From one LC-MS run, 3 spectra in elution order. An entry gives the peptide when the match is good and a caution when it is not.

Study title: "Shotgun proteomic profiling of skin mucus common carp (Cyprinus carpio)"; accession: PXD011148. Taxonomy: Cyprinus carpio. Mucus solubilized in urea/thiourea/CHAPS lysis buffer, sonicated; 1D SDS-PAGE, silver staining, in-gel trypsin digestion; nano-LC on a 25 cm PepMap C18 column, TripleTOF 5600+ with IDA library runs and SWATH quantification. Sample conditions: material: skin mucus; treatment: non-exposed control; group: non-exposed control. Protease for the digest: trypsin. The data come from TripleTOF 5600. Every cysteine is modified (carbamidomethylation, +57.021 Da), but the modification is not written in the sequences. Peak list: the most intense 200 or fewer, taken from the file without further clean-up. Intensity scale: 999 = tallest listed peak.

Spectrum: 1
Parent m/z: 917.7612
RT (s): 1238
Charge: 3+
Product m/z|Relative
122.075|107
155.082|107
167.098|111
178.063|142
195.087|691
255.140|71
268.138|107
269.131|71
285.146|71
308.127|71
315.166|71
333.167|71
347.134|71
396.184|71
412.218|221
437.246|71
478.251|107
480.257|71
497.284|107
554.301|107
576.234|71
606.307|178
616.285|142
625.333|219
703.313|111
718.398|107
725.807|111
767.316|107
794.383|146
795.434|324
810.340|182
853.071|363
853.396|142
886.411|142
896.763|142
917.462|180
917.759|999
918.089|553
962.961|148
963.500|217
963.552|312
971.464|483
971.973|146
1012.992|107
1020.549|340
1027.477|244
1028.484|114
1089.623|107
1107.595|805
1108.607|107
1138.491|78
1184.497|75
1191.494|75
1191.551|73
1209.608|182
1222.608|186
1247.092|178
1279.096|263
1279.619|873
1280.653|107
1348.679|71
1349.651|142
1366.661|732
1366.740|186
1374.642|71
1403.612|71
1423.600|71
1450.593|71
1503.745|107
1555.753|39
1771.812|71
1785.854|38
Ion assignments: no assignments
Peptide call: no peptide assigned

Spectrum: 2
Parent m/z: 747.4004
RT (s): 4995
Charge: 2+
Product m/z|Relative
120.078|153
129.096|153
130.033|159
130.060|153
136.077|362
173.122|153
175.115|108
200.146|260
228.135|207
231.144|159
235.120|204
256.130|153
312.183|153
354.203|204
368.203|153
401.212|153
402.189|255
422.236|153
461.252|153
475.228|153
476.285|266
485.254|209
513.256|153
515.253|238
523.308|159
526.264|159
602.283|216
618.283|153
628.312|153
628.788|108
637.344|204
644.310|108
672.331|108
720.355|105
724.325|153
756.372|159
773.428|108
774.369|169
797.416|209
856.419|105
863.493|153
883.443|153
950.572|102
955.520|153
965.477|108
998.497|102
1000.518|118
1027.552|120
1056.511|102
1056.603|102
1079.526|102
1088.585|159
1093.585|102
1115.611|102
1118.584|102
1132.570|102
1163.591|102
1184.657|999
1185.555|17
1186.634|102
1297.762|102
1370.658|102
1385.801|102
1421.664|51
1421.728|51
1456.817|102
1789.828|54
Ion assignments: no assignments
Peptide call: unknown

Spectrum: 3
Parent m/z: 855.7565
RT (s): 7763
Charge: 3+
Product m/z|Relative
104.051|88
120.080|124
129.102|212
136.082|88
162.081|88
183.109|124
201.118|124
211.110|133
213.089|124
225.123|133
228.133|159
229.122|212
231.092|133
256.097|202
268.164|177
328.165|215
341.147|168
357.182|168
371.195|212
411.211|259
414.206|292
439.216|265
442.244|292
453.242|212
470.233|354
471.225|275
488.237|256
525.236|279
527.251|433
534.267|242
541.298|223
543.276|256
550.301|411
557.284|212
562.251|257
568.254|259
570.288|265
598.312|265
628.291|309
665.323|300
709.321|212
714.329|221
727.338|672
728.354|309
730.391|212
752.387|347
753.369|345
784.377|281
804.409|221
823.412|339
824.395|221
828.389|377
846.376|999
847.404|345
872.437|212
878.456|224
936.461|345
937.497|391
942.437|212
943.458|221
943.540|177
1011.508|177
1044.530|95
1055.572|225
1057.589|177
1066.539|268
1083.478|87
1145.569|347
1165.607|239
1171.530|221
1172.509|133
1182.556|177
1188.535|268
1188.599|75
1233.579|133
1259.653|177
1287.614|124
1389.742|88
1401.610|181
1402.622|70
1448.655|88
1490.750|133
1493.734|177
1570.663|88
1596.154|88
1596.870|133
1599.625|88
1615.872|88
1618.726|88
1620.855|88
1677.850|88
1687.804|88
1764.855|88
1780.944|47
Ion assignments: no assignments
Peptide call: not identified